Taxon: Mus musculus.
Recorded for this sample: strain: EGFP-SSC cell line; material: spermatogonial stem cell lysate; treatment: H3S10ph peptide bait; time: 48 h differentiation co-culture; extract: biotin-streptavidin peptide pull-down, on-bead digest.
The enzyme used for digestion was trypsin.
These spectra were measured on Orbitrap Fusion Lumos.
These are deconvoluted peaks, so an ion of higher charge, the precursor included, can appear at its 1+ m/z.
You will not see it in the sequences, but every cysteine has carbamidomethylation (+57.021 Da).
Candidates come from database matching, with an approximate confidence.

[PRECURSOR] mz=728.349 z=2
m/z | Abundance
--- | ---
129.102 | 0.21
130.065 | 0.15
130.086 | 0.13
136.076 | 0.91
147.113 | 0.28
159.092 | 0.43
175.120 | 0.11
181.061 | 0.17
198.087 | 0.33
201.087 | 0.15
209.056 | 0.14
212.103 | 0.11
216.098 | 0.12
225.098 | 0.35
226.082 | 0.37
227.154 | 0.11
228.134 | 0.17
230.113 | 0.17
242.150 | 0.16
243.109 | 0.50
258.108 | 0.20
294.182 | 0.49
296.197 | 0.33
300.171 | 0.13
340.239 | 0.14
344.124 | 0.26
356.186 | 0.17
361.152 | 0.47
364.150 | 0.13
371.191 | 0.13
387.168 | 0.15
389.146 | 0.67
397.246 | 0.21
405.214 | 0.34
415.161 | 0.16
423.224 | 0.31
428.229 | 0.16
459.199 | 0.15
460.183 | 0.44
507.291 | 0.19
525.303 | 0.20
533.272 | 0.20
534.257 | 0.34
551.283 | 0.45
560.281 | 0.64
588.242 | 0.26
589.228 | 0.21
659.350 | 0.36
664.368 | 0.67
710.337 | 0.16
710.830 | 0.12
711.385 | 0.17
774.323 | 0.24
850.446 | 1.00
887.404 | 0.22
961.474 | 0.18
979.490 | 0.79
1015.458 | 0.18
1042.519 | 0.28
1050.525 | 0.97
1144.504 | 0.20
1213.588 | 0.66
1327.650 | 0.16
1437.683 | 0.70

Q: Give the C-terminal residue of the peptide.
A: Lysine, written K.

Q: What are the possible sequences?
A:
- QNYAEWLQEFK (99%)

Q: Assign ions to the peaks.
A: [(147.113, "y1"), (294.182, "y2"), (423.224, "y3"), (551.283, "y4"), (664.368, "y5"), (850.446, "y6"), (979.490, "y7"), (1050.525, "y8"), (1213.588, "y9"), (243.109, "b2"), (129.102, "y1-18"), (130.086, "y1-17"), (405.214, "y3-18"), (533.272, "y4-18"), (534.257, "y4-17"), (961.474, "y7-18"), (225.098, "b2-18"), (226.082, "b2-17"), (389.146, "b3-17"), (459.199, "b4-18"), (460.183, "b4-17"), (588.242, "b5-18"), (589.228, "b5-17"), (774.323, "b6-18"), (887.404, "b7-18"), (1015.458, "b8-18"), (1144.504, "b9-18"), (201.087, "int AE"), (230.113, "int QE-28"), (242.150, "int LQ"), (258.108, "int QE"), (300.171, "int WL"), (364.150, "int YAE"), (371.191, "int LQE"), (387.168, "int AEW"), (428.229, "int WLQ"), (136.076, "imm(Y)"), (159.092, "imm(W)")]

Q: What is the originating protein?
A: Ribosome-binding protein 1 (Rrbp1, Q99PL5), residues 1280 to 1290.

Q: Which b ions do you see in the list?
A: b2.

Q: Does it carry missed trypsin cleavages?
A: The peptide contains none.

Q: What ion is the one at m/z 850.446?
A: The peak at m/z 850.446 is assigned to y6, which represents the last 6 residues (WLQEFK), charge 1+.